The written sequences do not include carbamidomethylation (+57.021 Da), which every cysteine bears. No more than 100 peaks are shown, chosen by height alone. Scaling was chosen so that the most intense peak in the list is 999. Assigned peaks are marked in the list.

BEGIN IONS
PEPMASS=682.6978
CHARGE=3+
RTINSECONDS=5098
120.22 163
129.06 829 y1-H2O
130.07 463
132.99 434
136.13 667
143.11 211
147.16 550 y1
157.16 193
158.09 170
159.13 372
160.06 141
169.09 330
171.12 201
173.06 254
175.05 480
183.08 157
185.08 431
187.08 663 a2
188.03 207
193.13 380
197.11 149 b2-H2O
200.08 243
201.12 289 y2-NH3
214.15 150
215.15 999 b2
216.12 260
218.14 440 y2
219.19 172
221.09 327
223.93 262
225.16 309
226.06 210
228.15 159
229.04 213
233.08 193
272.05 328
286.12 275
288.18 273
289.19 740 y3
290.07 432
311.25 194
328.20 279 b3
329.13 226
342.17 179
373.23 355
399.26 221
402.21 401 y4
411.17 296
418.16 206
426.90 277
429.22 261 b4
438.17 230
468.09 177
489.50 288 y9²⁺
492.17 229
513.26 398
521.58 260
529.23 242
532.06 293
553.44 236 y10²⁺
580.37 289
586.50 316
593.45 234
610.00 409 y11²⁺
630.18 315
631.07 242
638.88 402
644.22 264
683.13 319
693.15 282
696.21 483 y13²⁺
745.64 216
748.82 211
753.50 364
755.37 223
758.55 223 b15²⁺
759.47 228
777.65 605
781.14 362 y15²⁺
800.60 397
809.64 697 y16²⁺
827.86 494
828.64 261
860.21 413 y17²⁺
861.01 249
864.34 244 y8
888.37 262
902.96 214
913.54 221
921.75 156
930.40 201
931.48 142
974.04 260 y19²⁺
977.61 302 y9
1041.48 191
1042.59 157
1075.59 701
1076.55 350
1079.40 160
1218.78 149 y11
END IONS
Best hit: VDLTGGLGDIKIDM[+15.9949]AELAAK, almost certain
Mods: oxidation on M14
Elemental formula: C88H152N22O31S
Error: +0.1 ppm
Intensity explained: 31%
Backbone bonds with an ion: 15 of 19
Organism: Mycolicibacterium smegmatis

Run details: Sampled organism(s): Mycolicibacterium smegmatis. The sample: material: whole cells; medium: Middlebrook 7H9; time: mid-exponential phase (OD600 0.8); genotype: nagA deletion mutant. The peptides come from proteins digested with trypsin. Data acquired on Orbitrap Fusion. The fragment scans are low resolution (about ±0.5 m/z).